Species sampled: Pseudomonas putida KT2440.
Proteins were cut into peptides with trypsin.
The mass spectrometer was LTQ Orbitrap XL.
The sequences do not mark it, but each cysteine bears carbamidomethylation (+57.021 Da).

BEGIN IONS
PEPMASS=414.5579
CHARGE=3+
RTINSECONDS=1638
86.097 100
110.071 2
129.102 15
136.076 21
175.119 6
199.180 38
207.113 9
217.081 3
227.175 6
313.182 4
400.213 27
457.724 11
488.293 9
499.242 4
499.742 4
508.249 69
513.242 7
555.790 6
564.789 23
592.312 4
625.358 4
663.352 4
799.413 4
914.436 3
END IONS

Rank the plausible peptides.
ILTDSSHNKAR
Certainty: 0.99
Not ruled out: none

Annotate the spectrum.
y(1) at 175.119, y(4) at 488.293, y(5) at 625.358, y(5)++ at 313.182, y(7) at 799.413, y(7)++ at 400.213, y(8) at 914.436, y(8)++ at 457.724, y(9)++ at 508.249, y(10)++ at 564.789, b(2) at 227.175, y(9)-H2O++ at 499.242, y(9)-NH3++ at 499.742, y(10)-H2O++ at 555.790, a(2) at 199.180, int. TD at 217.081, L/I immonium at 86.097, H immonium at 110.071

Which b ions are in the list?
b2.

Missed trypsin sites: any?
1; cleavage was missed after K9.

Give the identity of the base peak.
The peak at m/z 86.097 is assigned to L/I immonium, which represents the immonium ion of leucine or isoleucine.